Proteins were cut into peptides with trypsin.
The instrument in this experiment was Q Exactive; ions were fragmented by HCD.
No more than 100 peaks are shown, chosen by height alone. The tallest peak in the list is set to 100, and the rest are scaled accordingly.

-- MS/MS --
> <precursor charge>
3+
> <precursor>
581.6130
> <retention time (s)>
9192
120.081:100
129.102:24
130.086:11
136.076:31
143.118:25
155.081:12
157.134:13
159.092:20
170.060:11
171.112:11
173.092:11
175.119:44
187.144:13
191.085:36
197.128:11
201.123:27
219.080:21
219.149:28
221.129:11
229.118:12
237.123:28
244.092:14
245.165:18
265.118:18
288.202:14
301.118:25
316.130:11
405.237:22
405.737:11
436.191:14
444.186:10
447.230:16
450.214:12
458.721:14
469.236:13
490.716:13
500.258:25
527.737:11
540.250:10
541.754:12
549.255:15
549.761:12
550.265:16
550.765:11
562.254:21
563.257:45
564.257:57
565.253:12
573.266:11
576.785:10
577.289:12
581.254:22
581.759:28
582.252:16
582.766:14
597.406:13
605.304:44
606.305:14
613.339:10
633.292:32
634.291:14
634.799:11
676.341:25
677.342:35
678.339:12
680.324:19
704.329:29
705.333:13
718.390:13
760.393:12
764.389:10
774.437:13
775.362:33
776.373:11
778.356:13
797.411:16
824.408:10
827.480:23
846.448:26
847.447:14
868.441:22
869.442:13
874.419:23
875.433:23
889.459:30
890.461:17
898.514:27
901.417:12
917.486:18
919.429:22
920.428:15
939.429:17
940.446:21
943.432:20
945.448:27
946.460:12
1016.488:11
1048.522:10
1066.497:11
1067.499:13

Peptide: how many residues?
Its length is 15 residues.

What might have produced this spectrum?
HPAEQLQDFLNAM(+15.99)GR - 0.99

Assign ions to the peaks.
imm(F) = 120.08, y5 = 564.26, b5 = 563.26, y1 = 175.12, y6 = 677.34, b6 = 676.34, y5-CH4SO = 500.26, y8-CH4SO = 875.43, b8 = 919.43, y8 = 939.43, b8 isotope = 920.43, y9 = 1067.50, b8-H2O = 901.42, y4 = 450.21, b9 = 1066.50, y7 = 824.41, y6-CH4SO = 613.34

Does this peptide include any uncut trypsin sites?
None were missed.